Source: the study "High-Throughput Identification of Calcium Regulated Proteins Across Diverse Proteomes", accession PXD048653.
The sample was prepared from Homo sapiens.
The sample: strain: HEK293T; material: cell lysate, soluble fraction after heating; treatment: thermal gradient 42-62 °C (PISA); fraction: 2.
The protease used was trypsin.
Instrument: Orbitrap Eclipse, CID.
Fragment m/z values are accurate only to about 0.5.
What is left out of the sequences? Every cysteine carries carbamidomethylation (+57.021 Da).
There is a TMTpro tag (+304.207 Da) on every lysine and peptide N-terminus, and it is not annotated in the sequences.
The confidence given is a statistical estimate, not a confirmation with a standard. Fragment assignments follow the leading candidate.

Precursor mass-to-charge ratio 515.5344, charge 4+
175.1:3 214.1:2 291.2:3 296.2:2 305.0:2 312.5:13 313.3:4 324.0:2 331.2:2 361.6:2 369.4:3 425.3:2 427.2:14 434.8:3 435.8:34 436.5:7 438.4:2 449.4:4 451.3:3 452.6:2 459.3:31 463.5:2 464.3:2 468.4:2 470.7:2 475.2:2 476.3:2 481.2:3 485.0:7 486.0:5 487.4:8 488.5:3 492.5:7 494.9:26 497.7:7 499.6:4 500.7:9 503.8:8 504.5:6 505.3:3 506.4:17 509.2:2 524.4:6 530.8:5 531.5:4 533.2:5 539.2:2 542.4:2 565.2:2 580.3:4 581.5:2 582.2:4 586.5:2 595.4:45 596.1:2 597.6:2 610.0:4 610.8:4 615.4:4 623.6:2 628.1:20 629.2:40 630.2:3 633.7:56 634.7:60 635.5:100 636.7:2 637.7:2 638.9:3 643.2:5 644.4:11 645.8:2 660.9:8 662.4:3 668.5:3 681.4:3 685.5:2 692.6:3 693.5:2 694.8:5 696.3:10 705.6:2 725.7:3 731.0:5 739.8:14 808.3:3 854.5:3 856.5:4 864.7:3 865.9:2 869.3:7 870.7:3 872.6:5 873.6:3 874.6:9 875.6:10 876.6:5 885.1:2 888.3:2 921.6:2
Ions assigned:
595.4,b4^2
629.2,b10^3
435.8,y7^2
739.8,b7^2
696.3,b6^2
500.7,y8^2
660.9,b5^2
175.1,y1
668.5,y5
331.2,y2
Call: KCYEMASHLRR
Confidence in the match: firm
Calculated monoisotopic mass: 2058.1112 Da
Precursor error: -1.3 ppm
Matched intensity: 21%
Cleavages seen: 7 of 10
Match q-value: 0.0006
Protein: Profilin-1 (PFN1, P07737)
Position in protein: 127-137
Organism: Homo sapiens
Precursor neutral mass: 2058.108 Da
Order not shown by the fragments: K1-Y3, H8-L9